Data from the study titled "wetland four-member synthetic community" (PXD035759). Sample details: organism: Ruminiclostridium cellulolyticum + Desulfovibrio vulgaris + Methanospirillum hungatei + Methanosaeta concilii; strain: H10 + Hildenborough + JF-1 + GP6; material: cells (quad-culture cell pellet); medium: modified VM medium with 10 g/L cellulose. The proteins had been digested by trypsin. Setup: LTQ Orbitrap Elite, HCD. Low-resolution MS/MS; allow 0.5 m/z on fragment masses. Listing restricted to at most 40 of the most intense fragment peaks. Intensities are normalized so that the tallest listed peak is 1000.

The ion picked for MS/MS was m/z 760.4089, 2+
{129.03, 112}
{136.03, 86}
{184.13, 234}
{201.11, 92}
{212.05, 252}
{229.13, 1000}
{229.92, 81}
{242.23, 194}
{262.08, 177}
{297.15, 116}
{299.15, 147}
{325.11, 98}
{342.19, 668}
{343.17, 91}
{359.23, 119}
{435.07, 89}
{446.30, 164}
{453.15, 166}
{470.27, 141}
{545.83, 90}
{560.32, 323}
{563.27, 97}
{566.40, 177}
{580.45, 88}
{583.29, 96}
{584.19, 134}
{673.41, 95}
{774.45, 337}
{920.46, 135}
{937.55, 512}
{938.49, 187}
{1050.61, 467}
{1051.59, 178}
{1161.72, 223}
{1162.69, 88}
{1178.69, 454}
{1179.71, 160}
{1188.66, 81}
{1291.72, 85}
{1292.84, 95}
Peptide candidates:
* NNIQLYTINAIDK [confident, 99%]
Share of listed intensity explained: 80%
Organism: Ruminiclostridium cellulolyticum
Specificity: one end was not made by the enzyme
Order taken from the database: A10-I11, D12-K13
Peak assignments: 129.03 y1-H2O, 136.03 Y immonium, 201.11 a2, 212.05 b2-NH3, 229.13 b2, 262.08 y2, 325.11 b3-NH3, 342.19 b3, 446.30 y4, 453.15 b4-NH3, 470.27 b4, 560.32 y5, 566.40 b5-NH3, 583.29 b5, 673.41 y6, 774.45 y7, 920.46 y8-NH3, 937.55 y8, 938.49 y8 13C, 1050.61 y9, 1051.59 y9 13C, 1161.72 y10-NH3, 1162.69 y10-NH3 13C, 1178.69 y10, 1179.71 y10 13C, 1291.72 y11